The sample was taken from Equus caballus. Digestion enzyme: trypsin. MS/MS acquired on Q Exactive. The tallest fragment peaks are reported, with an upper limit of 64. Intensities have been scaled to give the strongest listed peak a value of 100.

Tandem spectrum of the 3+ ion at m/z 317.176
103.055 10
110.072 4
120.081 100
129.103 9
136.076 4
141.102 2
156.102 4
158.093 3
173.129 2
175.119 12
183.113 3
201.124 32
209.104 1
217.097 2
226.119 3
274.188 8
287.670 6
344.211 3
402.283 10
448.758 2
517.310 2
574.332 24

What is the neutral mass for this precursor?
Mass (neutral) 948.506 Da, computed as (m/z − 1.00728) × 3.

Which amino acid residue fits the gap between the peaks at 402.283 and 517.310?
The interval measures 115.027 and matches aspartate (D), residue mass 115.027.

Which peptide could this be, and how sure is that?
FDLGDKVR
Chance of being right: 99%
Also possible: none

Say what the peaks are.
175.119 y1, 274.188 y2, 402.283 y3, 517.310 y4, 574.332 y5, 287.670 y5(2+), 344.211 y6(2+), 158.093 y1-NH3, 120.081 Imm-F

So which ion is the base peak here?
m/z 120.081 is due to Imm-F, that is, the immonium ion of phenylalanine.

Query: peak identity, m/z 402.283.
The signal at m/z 402.283 corresponds to y3, namely the last 3 residues (KVR), charge 1+.

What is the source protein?
Complement C2 (C2, A0A3Q2IDE0), residues 35 to 42.